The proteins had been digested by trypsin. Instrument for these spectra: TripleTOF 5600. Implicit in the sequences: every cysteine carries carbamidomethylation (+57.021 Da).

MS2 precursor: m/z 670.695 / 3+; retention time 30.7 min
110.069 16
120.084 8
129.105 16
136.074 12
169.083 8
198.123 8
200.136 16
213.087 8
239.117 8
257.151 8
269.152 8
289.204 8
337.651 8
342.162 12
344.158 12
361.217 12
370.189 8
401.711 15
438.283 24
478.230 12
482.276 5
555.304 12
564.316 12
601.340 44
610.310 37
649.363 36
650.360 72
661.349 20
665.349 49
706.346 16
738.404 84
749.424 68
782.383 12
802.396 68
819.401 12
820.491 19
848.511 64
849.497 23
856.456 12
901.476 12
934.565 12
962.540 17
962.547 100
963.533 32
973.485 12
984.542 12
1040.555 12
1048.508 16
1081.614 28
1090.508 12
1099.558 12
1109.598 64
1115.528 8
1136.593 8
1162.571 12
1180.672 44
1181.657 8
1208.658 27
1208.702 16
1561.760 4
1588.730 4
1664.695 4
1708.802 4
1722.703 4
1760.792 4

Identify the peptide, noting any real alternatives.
{"APIRPDVVNFVHTNM[Oxidation]RK": "firm, 99%"}

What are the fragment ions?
{"665.349": "y5", "802.396": "y6", "901.476": "y7", "1162.571": "y9", "438.283": "b4", "650.360": "b6", "749.424": "b7", "848.511": "b8", "962.540": "b9", "1109.598": "b10", "555.304": "b10 2+", "1208.658": "b11", "601.340": "y5-CH4SO", "1081.614": "a10", "649.363": "precursor-CH4SO 3+", "110.069": "H immonium", "120.084": "F immonium"}

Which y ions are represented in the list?
y5, y6, y7 and y9.